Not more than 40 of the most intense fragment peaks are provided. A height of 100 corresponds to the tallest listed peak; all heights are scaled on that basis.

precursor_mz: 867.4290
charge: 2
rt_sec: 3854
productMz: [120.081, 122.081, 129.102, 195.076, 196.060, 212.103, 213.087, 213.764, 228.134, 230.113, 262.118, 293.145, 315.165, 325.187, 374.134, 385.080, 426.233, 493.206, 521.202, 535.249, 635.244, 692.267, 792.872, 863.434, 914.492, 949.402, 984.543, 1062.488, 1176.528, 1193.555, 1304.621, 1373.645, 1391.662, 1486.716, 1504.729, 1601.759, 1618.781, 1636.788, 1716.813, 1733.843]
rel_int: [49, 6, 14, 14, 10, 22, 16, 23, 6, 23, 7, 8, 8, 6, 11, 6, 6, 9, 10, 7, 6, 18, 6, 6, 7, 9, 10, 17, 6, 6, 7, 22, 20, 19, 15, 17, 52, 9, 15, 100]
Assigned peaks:
230.113 → y2+
914.492 → y8+
374.134 → b3+
521.202 → b4+
635.244 → b5+
692.267 → b6+
949.402 → b8+
1062.488 → b9+
1176.528 → b10+
1304.621 → b11+
1391.662 → b12+
1504.729 → b13+
1618.781 → b14+
212.103 → y2-H2O+
213.087 → y2-NH3+
325.187 → y3-H2O+
1373.645 → b12-H2O+
1486.716 → b13-H2O+
1601.759 → b14-NH3+
493.206 → a4+
1733.843 → parent+
228.134 → internal LN
262.118 → internal FN
315.165 → internal GKE
120.081 → F immonium
Likeliest peptide: [Gln->pyro-Glu]-QDFFNGKELNKSINP (firm)
Chemical formula: C78H116N20O25
Monoisotopic mass: 1732.8420 Da
Bonds covered: 12 of 14
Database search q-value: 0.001
Observed mass: 1732.843 Da

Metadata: The study's record names Homo sapiens and Human immunodeficiency virus 1. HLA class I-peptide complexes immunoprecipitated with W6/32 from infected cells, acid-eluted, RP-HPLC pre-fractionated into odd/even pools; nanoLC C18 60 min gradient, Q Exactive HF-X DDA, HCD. Sample details: strain: CD4.221-C*12:02; material: B lymphoblastoid cells; treatment: HIV-1 NL4-3 infection; genotype: virus wild type; time: 3 days post infection; extract: HLA class I peptides (W6/32 immunoprecipitation); fraction: odd fraction pool. These peptides were analyzed without prior protease digestion.